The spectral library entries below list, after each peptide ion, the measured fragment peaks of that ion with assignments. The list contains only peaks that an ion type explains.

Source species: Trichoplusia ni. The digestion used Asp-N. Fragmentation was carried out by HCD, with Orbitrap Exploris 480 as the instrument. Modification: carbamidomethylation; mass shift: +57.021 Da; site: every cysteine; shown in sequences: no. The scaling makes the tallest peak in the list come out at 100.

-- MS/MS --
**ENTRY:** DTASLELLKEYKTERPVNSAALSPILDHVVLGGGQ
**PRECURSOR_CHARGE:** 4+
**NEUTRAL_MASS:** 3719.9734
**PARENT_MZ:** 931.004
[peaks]
130.050  54% <y1-NH3+>
147.077  100% <y1+>
186.088  8% <y2-H2O+>
187.072  36% <y2-NH3+>
189.088  25% <a2+>
199.071  21% <b2-H2O+>
201.124  7% <internal SL>
204.098  71% <y2+>
217.082  20% <b2+>
244.094  8% <y3-NH3+>
261.120  24% <y3+>
270.109  24% <b3-H2O+>
300.132  11% <y4-H2O+>
318.141  50% <y4+>
357.141  13% <b4-H2O+>
375.152  11% <b4+>
431.225  44% <y5+>
439.255  13% <internal PILD>
470.225  9% <b5-H2O+>
530.295  10% <y6+>
576.316  11% <internal PILDH>
617.282  11% <b6+>
675.385  20% <internal PILDHV>
730.360  12% <b7+>
749.391  21% <b20+++>
766.423  10% <y8+>
773.075  18% <b21+++>
839.778  9% <b23+++>
843.449  8% <b8+>
881.446  14% <y9+>
972.540  7% <y20++>
994.531  15% <y10+>
1031.551  46% <b28+++>
1064.574  48% <b29+++>
1097.597  39% <b30+++>
1100.583  13% <b10+>
1107.618  11% <y11+>
1123.595  18% <b20++>
1135.296  7% <b31+++>
1154.297  8% <b32+++>
1159.109  79% <b21++>
1186.658  7% <y12-H2O+>
1187.656  8% <y12-NH3+>
1204.671  51% <y12+>
1215.649  39% <b22++>
1250.159  21% <b23-H2O++>
1259.167  35% <b23++>
1291.705  18% <y13+>
1364.244  8% <b25++>
1420.782  11% <b26++>
1478.291  36% <b27++>
Match confidence: confident

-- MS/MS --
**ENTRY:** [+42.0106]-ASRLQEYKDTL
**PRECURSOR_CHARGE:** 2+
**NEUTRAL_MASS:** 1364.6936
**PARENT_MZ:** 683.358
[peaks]
132.102  9% <y1+>
136.076  29% <immonium Y>
189.087  10% <internal DT-CO>
199.072  5% <internal DT-H2O>
215.139  6% <y2-H2O+>
217.082  22% <internal DT>
233.150  19% <y2+>
244.130  8% <internal KD>
292.166  13% <internal YK>
327.167  5% <internal KDT-H2O>
330.167  6% <y3-H2O+>
345.177  5% <internal KDT>
357.189  10% <b3+>
407.194  8% <internal YKD>
442.278  4% <a4+>
453.244  6% <b4-NH3+>
470.273  9% <b4+>
476.274  13% <y4+>
508.242  5% <internal YKDT>
558.279  34% <b9-H2O++>
567.283  90% <b9++>
570.339  7% <a5+>
598.331  30% <b5+>
608.804  8% <b10-H2O++>
617.806  33% <b10++>
639.337  4% <y5+>
674.352  16% <precursor-H2O++>
699.378  26% <a6+>
710.353  4% <b6-NH3+>
727.374  100% <b6+>
862.442  29% <a7+>
872.428  6% <b7-H2O+>
873.411  5% <b7-NH3+>
890.438  100% <b7+>
1018.533  44% <b8+>
1133.558  24% <b9+>
Match confidence: confident